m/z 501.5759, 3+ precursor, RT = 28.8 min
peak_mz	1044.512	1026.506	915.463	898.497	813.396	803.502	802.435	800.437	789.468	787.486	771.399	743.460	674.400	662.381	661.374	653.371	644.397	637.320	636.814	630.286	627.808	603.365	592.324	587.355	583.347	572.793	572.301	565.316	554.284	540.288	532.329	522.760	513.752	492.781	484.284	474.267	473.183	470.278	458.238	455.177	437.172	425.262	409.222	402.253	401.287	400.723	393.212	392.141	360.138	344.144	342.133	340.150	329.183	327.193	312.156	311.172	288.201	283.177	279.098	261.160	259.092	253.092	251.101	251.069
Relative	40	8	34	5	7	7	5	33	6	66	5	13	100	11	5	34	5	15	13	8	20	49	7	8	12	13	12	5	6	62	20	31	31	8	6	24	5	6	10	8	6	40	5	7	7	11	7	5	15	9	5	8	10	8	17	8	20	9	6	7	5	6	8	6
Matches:
- TEEVEDFIDHLR, 99%
PTMs: none
Calculated mass: 1501.7049 Da
Matched intensity: 47%
Cleavages seen: 9 of 11
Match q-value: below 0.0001
Precursor neutral mass: 1501.706 Da
Order taken from the database: T1-E2, L11-R12
Interpreted peaks: y(4) at 540.288; y(8) at 1044.512; y(3) at 425.262; y(7) at 915.463; y(5) at 653.371; y(6) at 800.437; y(8)++ at 522.760; y(8)-H2O++ at 513.752; y(2) at 288.201; y(10)-H2O++ at 627.808; y(10)++ isotope at 637.320; b(3) at 360.138; y(10)++ at 636.814; y(9)++ at 572.301; y(6)++ at 400.723; y(7)++ at 458.238; internal-VED at 344.144; y(8)-H2O at 1026.506; y(5)++ at 327.193; internal-FI at 261.160; internal-DH at 253.092; internal-EE at 259.092; internal-EDF at 392.141; b(3)-H2O at 342.133
Likely interfering peptide: NTLAAMLIR/2 at m/z 501.79, with b(3) at 329.183; y(3) at 401.287; y(4) at 532.329; y(5) at 603.365; y(6) at 674.400; y(7) at 787.486

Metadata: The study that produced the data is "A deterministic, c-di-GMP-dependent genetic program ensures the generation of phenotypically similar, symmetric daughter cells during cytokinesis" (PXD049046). The biological material was derived from Myxococcus xanthus. The study asks how the diguanylate cyclase DmxA is recruited to the cell division site in Myxococcus xanthus and how its cytokinesis-timed c-di-GMP burst yields phenotypically similar daughter cells. Proximity labelling with miniTurbo-tagged baits (DmxA, FtsK) versus an sfGFP-miniTurbo control was used in cephalexin-treated cells to find divisome partners. Sample details: material: cells; treatment: biotin 100 µM and cephalexin 35 µg/ml; time: 4 h; medium: 1% CTT liquid medium; extract: streptavidin enrichment of biotinylated proteins, on-bead tryptic digest. The protease here was trypsin. Data were collected with HCD fragmentation on Orbitrap Exploris 480.